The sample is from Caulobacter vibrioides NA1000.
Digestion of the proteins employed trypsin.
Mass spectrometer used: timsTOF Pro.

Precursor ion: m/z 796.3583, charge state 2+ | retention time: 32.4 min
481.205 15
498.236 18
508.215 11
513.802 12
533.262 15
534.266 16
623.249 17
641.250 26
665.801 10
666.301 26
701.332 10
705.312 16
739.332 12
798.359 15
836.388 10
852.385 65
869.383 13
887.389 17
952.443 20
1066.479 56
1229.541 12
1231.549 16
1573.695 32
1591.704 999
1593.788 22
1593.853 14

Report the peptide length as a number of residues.
Peptide length = 14 residues.

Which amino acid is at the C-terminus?
K, that is, lysine.

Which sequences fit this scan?
GGFTYDVFGDRN[+0.9840]DK (prob. 90%); alternatively GGFTYDVFGDR[+0.9840]NDK (prob. 5%)

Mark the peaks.
b5-H2O+ 508.215
y4+ 533.262
b6-H2O+ 623.249
b6+ 641.250
y6+ 705.312
y12++ 739.332
y7+ 852.385
b8-H2O+ 869.383
b8+ 887.389
y9+ 1066.479
y10+ 1229.541
prec+ 1591.704

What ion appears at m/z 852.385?
m/z: 852.385 | Ion: y7+ | Description: the last 7 residues (FGDRNDK), charge 1+

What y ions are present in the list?
y4, y6, y7, y9, y10 and y12.

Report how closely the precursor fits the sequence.
The theoretical m/z is 796.3548, which gives an error of +4.4 ppm.